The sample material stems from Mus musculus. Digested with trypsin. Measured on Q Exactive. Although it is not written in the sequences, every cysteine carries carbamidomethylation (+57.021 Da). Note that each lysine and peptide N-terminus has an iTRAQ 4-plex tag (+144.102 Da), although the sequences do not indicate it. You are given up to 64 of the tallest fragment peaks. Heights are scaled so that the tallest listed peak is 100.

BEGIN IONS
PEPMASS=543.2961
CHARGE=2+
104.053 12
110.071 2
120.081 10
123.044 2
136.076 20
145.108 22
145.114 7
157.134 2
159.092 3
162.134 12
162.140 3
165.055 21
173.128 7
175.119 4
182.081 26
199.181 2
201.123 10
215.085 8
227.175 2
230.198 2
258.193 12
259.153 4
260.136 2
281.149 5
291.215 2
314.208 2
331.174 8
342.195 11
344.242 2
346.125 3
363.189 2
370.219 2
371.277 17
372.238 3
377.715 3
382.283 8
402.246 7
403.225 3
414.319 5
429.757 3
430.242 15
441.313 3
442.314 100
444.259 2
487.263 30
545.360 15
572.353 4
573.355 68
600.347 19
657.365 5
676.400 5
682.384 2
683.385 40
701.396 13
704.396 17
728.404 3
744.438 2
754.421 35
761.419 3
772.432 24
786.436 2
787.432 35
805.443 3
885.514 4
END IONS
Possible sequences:
- LLAMMTVY	0.99
Elemental formula: C47[13C]3H84N9[15N]O12S2; Precursor mass error: -0.6 ppm; Cleavages seen: 7 of 7; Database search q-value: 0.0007; Protein: Cytochrome c oxidase subunit 7C, mitochondrial (Cox7c, P17665); Protein positions: 37-44; Organism: Mus musculus; Observed mass: 1084.578 Da; Peptide ends: one end was not made by the enzyme; Order not fixed by the main ion series: none
Interpreted peaks: 104.053 imm. M; 136.076 imm. Y; 145.108 tag ion; 173.128 int(TV-CO); 182.081 y1; 201.123 int(TV); 230.198 a1; 258.193 b1; 281.149 y2; 371.277 b2; 414.319 a3; 442.314 b3; 545.360 a4; 573.355 b4; 676.400 a5; 704.396 b5; 787.432 b6-H2O; 805.443 b6